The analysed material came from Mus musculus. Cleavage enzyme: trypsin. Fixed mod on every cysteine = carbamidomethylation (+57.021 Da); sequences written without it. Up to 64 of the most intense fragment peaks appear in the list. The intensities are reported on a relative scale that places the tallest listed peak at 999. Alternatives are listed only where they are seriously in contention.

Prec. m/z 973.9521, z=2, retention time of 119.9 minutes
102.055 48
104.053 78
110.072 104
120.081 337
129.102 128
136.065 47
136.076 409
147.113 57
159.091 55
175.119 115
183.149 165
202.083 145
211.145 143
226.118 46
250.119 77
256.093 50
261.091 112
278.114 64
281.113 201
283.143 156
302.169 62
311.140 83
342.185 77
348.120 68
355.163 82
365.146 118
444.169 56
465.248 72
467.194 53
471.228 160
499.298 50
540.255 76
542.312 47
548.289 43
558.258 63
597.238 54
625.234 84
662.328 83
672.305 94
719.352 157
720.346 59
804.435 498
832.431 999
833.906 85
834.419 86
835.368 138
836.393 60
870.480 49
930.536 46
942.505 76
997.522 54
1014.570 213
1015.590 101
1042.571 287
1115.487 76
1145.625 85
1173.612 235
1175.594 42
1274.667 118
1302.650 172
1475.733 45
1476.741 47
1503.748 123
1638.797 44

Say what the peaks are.
  281.113 y2 +FD
  444.169 y3 +Y
  1115.487 y9
  548.289 b4
  662.328 b5 +N
  719.352 b6 +G
  832.431 b7 +L
  465.248 b8(2+) +P
  1042.571 b9 +I
  1173.612 b10 +M
  1302.650 b11 +E
  1503.748 b13 +SN
  833.906 b14(2+) +Y
  804.435 a7
  1014.570 a9
  1274.667 a11
  1475.733 a13
  183.149 internal LP-CO
  202.083 internal SN
  211.145 internal LP
  250.119 internal NY-CO
  261.091 internal ME
  278.114 internal NY
  283.143 internal YF-CO
  311.140 internal YF
  342.185 internal PIM
  365.146 internal SNY
  471.228 internal PIME
  558.258 internal PIMES
  672.305 internal PIMESN
  102.055 imm E
  104.053 imm M
  120.081 imm F
  136.076 imm Y
  1476.741 a13+i

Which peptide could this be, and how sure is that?
YREVNGLPIMESNYFD (confidence 99%)

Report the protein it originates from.
NADH dehydrogenase [ubiquinone] 1 beta subcomplex subunit 11, mitochondrial (Ndufb11, O09111), residues 126 to 141.

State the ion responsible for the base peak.
The signal at m/z 832.431 is annotated b7: the first 7 residues (YREVNGL), charge 1+.

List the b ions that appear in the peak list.
b4, b5, b6, b7, b8, b9, b10, b11, b13 and b14.

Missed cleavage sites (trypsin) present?
Cleavage did not occur after R2; the total is 1.